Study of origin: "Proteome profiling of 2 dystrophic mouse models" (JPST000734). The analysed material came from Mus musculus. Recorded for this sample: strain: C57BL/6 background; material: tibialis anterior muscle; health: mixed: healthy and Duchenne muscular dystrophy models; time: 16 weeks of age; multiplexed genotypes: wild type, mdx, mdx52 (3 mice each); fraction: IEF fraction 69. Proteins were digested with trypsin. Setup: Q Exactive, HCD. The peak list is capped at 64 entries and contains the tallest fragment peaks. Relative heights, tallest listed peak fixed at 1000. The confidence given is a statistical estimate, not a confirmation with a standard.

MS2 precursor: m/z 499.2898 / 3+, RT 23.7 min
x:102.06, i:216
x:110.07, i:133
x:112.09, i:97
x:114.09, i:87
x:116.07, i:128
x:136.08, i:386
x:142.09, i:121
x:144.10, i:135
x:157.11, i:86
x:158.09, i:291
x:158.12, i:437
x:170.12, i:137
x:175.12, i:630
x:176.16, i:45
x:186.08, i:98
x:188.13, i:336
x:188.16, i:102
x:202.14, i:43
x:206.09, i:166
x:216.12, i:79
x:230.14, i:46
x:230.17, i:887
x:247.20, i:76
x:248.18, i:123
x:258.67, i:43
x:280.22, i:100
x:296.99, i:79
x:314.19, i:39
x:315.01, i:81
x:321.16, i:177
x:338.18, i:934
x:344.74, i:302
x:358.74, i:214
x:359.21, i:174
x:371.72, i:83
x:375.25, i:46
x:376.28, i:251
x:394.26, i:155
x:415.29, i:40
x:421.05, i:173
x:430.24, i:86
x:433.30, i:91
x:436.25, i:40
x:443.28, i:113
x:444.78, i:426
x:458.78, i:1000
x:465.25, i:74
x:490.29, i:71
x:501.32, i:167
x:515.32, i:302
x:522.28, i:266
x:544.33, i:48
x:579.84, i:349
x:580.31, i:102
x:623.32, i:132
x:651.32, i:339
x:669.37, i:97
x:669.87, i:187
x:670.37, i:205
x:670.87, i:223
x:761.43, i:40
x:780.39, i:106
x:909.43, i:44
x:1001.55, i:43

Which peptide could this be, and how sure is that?
[TMT6plex]-K[TMT6plex]EAEIEYR
Estimated confidence: almost certain, 99%
Next best: none found

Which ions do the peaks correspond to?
[(175.12, "y(1)"), (338.18, "y(2)"), (580.31, "y(4)"), (780.39, "y(6)"), (909.43, "y(7)"), (358.74, "b(2)++"), (394.26, "b(3)++"), (458.78, "b(4)++"), (515.32, "b(5)++"), (579.84, "b(6)++"), (157.11, "y(1)-H2O"), (158.09, "y(1)-NH3"), (321.16, "y(2)-NH3"), (102.06, "imm E"), (112.09, "imm R-NH3"), (136.08, "imm Y"), (230.17, "whole tag")]

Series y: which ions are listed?
y1, y2, y4, y6 and y7.